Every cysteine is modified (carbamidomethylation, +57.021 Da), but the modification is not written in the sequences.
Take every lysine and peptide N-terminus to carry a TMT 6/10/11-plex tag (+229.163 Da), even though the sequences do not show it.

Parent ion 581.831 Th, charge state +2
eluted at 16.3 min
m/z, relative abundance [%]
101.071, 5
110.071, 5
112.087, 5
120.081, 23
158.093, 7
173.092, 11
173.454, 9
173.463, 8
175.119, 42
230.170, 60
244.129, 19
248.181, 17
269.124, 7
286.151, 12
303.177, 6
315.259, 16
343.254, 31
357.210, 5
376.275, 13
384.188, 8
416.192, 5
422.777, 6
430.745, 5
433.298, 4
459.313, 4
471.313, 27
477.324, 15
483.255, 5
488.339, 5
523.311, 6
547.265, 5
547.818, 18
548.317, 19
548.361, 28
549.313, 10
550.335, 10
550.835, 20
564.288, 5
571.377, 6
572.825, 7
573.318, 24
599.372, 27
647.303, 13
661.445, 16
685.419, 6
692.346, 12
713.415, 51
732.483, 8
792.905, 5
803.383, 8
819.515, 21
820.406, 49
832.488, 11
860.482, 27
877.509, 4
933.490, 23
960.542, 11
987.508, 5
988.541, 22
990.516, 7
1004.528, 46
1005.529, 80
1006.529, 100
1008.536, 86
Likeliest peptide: IQQNFQR
Estimated confidence: 0.99
Also possible: none found
Mods: only the fixed ones
Formula: C48[13C]4H84N15[15N]O14
Calculated mass: 1161.6457 Da
Share of listed intensity explained: 43%
Cleavages seen: 6 of 6
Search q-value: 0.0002
Species: Homo sapiens
Precursor neutral mass: 1161.647 Da
Order not shown by the fragments: none
Fragment matches:
  175.119 y1
  303.177 y2
  564.288 y4
  692.346 y5
  820.406 y6
  343.254 b1
  471.313 b2
  599.372 b3
  713.415 b4
  860.482 b5
  988.541 b6
  158.093 y1-NH3
  286.151 y2-NH3
  547.265 y4-NH3
  803.383 y6-NH3
  315.259 a1
  571.377 a3
  685.419 a4
  832.488 a5
  960.542 a6
  572.825 prec-H2O^2+
  573.318 prec-NH3^2+
  101.071 imm. Q
  112.087 imm. R-NH3
  120.081 imm. F
  230.170 tag ion

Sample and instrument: Organism of origin: Homo sapiens. Sample conditions: material: sperm from semen; clinical group: normal. The digest was prepared with trypsin. Instrument and fragmentation method: Orbitrap Fusion, HCD.